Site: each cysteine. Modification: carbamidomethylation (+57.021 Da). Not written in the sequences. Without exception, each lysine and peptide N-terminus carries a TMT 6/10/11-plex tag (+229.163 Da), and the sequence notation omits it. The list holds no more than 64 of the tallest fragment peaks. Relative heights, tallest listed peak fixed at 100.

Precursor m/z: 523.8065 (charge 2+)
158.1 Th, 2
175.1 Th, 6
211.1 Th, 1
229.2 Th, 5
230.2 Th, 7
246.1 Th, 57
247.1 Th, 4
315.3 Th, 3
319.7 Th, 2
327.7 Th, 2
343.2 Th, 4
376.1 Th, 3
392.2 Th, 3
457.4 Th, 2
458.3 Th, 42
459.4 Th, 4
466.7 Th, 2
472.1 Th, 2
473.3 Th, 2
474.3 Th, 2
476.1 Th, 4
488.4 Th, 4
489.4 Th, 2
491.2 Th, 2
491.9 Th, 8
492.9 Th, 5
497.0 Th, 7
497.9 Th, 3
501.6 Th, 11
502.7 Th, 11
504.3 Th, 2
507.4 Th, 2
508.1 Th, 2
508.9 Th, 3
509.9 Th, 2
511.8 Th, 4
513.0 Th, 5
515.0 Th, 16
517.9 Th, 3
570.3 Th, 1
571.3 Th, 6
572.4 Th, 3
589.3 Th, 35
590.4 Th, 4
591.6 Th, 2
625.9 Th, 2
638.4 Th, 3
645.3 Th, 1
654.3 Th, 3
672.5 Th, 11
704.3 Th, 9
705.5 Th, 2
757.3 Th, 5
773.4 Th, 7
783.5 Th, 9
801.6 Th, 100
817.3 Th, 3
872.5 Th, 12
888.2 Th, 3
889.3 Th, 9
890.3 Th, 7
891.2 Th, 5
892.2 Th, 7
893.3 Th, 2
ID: IDLTEAR - 50%; LDLTEAR - 50%
Precursor neutral mass: 1045.598 Da
Peak annotations under the best match: 175.1 = y1; 229.2 = y2-NH3; 246.1 = y2; 315.3 = a1; 343.2 = b1; 458.3 = b2; 459.4 = b2 isotope; 515.0 = precursor-H2O++; 589.3 = y5; 590.4 = y5 isotope; 654.3 = b4-H2O; 672.5 = b4; 704.3 = y6; 783.5 = b5-H2O; 801.6 = b5; 872.5 = b6

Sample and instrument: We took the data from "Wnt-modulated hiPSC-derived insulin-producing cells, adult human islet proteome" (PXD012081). Material from Homo sapiens was analysed. Sample conditions: run type: fraction series; material: hiPSC-derived pancreatic endocrine cells and adult pancreatic islets (mixed in TMT pool); extract: basic pH reversed-phase peptide fraction. Protein digestion was performed with trypsin. The instrument was Orbitrap Fusion, and the fragmentation method was CID. Fragments were measured at unit resolution, so match them within 0.5 m/z.